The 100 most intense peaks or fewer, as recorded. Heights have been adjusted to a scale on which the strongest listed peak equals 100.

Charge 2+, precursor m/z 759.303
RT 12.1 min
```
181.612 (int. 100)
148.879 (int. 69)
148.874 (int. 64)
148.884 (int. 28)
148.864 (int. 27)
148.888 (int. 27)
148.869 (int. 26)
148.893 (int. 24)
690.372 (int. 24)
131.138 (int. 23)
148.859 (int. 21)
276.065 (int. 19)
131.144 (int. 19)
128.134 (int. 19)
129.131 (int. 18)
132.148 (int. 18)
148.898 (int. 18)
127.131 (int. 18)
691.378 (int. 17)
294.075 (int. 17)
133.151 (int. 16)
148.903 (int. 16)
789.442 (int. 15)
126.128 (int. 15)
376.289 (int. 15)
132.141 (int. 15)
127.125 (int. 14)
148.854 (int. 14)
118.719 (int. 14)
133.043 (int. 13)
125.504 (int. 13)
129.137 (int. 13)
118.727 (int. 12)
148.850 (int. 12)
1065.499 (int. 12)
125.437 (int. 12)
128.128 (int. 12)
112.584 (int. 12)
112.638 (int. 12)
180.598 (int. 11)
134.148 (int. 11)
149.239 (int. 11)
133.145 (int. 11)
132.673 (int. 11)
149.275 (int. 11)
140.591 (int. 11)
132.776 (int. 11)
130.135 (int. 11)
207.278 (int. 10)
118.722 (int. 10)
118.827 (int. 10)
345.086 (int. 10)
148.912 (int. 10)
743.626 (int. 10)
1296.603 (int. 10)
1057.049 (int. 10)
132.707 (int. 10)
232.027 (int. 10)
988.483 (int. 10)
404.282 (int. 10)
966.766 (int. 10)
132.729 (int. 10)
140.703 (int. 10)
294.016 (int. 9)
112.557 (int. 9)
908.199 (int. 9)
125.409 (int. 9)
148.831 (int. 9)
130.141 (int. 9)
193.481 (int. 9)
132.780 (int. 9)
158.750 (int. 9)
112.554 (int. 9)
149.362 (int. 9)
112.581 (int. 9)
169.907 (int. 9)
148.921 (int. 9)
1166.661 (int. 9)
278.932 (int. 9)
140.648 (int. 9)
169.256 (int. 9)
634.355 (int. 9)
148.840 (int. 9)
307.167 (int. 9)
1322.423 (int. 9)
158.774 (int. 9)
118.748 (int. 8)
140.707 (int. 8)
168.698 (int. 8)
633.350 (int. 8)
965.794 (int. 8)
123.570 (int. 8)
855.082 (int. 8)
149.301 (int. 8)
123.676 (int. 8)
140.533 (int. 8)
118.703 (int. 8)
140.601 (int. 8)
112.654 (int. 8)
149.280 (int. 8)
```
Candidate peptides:
  [+304.2071]-VNDGVC[+57.0215]DC[+57.0215]C[+57.0215]D (0.70)
  none of these (0.30)
Precursor neutral mass: 1516.591 Da
Annotated peaks:
ion	m/z
reporter	126.128
reporter	127.125
reporter	127.131
reporter	128.128
reporter	128.134
reporter	129.131
reporter	129.137
reporter	130.135
reporter	130.141
reporter	131.138
reporter	131.144
reporter	132.141
reporter	132.148
imm. C(cam)	133.043
reporter	133.145
reporter	133.151
reporter	134.148
y2-H2O	276.065
y2	294.075
a1	376.289
b1	404.282
b3	633.350
b4	690.372
b4 isotope	691.378
b5	789.442

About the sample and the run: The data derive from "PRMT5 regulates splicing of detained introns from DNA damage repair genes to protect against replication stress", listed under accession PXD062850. In terms of species, the sample is from Homo sapiens. Experimental condition: material: Merkel cell carcinoma cells. Cleavage enzyme: trypsin. The instrument in this experiment was Orbitrap Eclipse; ions were fragmented by HCD.